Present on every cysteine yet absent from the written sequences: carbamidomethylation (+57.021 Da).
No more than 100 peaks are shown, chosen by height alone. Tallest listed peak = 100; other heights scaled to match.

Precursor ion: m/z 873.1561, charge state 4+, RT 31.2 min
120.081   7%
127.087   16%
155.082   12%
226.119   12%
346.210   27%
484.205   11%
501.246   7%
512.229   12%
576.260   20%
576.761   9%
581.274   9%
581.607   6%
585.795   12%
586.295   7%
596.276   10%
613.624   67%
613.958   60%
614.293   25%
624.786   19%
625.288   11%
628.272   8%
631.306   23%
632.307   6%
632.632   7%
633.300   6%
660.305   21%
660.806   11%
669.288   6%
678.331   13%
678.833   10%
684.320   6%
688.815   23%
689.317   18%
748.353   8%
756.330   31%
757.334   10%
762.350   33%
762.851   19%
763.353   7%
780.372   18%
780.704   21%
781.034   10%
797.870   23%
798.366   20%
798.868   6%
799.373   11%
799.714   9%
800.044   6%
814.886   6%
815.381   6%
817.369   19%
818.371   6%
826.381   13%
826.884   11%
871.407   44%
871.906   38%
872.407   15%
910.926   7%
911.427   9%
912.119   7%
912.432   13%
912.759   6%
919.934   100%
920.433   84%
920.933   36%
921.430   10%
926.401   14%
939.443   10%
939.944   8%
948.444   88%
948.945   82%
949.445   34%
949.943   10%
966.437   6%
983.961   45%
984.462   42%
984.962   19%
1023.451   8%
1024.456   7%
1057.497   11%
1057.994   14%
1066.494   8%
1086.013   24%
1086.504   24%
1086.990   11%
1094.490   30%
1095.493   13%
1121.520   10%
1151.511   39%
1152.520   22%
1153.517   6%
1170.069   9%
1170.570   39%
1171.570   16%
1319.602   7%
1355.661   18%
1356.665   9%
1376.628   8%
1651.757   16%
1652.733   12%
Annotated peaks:
- y4, 346.210
- y7, 631.306
- y9, 817.369
- y13, 1170.570
- y13^2, 585.795
- y15, 1355.661
- y15^2, 678.331
- y18^2, 814.886
- y19^2, 871.407
- y19^3, 581.274
- y20^2, 919.934
- y20^3, 613.624
- y21^2, 948.444
- y21^3, 632.632
- y22^2, 983.961
- y23^2, 1057.497
- y24^2, 1086.013
- y25^2, 1121.520
- y26^3, 780.372
- b8, 756.330
- b10, 926.401
- b11, 1023.451
- b11^2, 512.229
- b12, 1094.490
- b13, 1151.511
- b13^2, 576.260
- b14^2, 624.786
- b15, 1319.602
- b15^2, 660.305
- b16, 1376.628
- b16^2, 688.815
- b17^2, 762.350
- b18^2, 797.870
- b19, 1651.757
- b19^2, 826.381
- y20-H2O^2, 910.926
- y20-NH3^2, 911.427
- y21-H2O^2, 939.443
- a12, 1066.494
- int(GP-CO), 127.087
- int(GP), 155.082
- int(QP), 226.119
- int(PP[Oxidation]GTD), 484.205
- int(PAGFAG), 501.246
- int(P[Oxidation]GDRGE), 628.272
- Imm-F, 120.081
- b13^2+i, 576.761
- y19^3+i, 581.607
- y13^2+i, 586.295
- y20^3+i, 613.958
- y20^3+2i, 614.293
- b14^2+i, 625.288
- y7+i, 632.307
- b15^2+i, 660.806
- y15^2+i, 678.833
- b16^2+i, 689.317
- b8+i, 757.334
- b17^2+i, 762.851
- b17^2+2i, 763.353
- y26^3+i, 780.704
- y26^3+2i, 781.034
- b18^2+i, 798.366
- b18^2+2i, 798.868
- b18^2+3i, 799.373
- y18^2+i, 815.381
- y9+i, 818.371
- b19^2+i, 826.884
- y19^2+i, 871.906
- y19^2+2i, 872.407
- y20^2+i, 920.433
- y20^2+2i, 920.933
- y20^2+3i, 921.430
- y21-H2O^2+i, 939.944
- y21^2+i, 948.945
- y21^2+2i, 949.445
- y21^2+3i, 949.943
- y22^2+i, 984.462
- y22^2+2i, 984.962
- b11+i, 1024.456
- y23^2+i, 1057.994
- b12+i, 1095.493
- b13+i, 1152.520
- b13+2i, 1153.517
- y13+i, 1171.570
- y15+i, 1356.665
Leading candidate: GAP[Oxidation]GDRGEP[Oxidation]GPAGPAGFAGPP[Oxidation]GTDGQPGAKGEP[Oxidation]GDAGAK (tentative)
Observed mass: 3488.595 Da

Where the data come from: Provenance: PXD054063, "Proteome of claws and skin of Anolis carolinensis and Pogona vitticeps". Species listed for the study: Anolis carolinensis and Pogona vitticeps. The study tests whether genes linked to claws (hair keratin homologs and epidermal differentiation complex genes EDYM1 and EDCCs) are expressed as proteins in lizard claws. Claws or claw-bearing toes and skin of the green anole and bearded dragon were compared by shotgun proteomics. Conditions of this sample: material: back skin. The proteins were cleaved with trypsin. Spectra were acquired by HCD fragmentation; the instrument was Orbitrap Exploris 480.